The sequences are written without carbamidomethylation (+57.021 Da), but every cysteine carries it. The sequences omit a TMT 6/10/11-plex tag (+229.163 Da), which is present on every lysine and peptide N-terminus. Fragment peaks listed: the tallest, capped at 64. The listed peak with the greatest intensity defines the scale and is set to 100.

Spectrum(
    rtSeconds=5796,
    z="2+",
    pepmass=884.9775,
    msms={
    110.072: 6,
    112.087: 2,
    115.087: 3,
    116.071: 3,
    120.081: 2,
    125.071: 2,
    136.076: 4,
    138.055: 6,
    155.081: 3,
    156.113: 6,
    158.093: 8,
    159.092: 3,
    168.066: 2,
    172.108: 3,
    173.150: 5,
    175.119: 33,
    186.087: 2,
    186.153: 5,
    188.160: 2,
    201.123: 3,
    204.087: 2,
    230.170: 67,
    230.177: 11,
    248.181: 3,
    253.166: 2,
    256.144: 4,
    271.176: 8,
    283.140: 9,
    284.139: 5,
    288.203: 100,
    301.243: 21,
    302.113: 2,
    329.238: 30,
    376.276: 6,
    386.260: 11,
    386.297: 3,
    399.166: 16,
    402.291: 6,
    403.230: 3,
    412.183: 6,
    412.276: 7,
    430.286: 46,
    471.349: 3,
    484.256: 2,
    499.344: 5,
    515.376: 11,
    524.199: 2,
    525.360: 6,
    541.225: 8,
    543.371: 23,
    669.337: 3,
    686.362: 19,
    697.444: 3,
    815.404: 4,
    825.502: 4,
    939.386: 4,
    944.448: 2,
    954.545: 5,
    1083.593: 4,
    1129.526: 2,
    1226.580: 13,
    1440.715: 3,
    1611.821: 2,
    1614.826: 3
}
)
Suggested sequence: VTLPGQEEPWDIR (firm, 99%)
Mass error: +2.6 ppm | Share of listed intensity explained: 81% | Bond coverage: 11 of 12 | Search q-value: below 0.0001 | Source protein: Ubiquitin-related modifier 1 (URM1, Q9BTM9) | Observed mass: 1767.940 Da | Order taken from the database: P9-W10
Annotated peaks: y1 at 175.119, y2 at 288.203, y3 at 403.230, y5 at 686.362, y6 at 815.404, y7 at 944.448, y9 at 1129.526, y10 at 1226.580, y12 at 1440.715, b1 at 329.238, b2 at 430.286, b3 at 543.371, b5 at 697.444, b6 at 825.502, b7 at 954.545, b8 at 1083.593, y1-NH3 at 158.093, y2-NH3 at 271.176, y5-NH3 at 669.337, b2-H2O at 412.276, b3-H2O at 525.360, a1 at 301.243, a2 at 402.291, a3 at 515.376, internal PG at 155.081, internal GQ at 186.087, internal PW-CO at 256.144, internal PGQ at 283.140, internal PW at 284.139, internal WD at 302.113, internal PWD at 399.166, internal PGQE at 412.183, internal PGQEE at 541.225, imm R-NH3 at 112.087, imm W at 159.092, intact tag at 230.170

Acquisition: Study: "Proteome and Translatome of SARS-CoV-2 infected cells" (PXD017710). The analysed material came from Homo sapiens. Proteins were proteolysed with trypsin. Instrument and fragmentation method: Q Exactive HF, HCD.